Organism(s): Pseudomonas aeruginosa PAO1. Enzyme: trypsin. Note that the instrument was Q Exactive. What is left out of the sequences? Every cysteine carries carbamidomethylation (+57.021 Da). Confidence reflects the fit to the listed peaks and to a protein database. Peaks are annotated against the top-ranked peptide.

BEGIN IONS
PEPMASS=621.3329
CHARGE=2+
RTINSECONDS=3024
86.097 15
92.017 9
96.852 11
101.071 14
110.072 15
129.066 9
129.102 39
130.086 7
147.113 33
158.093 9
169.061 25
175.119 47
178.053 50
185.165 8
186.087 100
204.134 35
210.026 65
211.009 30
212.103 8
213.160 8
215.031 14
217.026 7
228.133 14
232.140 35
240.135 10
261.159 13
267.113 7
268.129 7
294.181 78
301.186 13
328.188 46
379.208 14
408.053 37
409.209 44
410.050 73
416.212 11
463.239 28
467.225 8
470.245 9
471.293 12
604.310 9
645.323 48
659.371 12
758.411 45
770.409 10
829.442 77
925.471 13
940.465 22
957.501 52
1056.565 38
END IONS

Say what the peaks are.
b2 186.087; y8 829.442; y9 957.501; y6 645.323; y7 758.411; y1-H2O 129.102; y10 1056.565; y1 147.113; b2-NH3 169.061; y9-NH3 940.465; immonium L/I 86.097; immonium Q 101.071; y3 301.186; y4 416.212; y9-H2O^2+ 470.245; a2 158.093; b5-NH3 467.225; b3-NH3 268.129; y1-NH3 130.086

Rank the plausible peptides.
GQVQAITQDGPK
ID confidence: 90%

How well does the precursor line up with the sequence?
Calculated m/z 621.3279 implies an error of +8.1 ppm.

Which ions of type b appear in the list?
b2.

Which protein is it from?
Probable binding protein component of ABC transporter (PA2204, Q9I1R3), residues 177 to 188.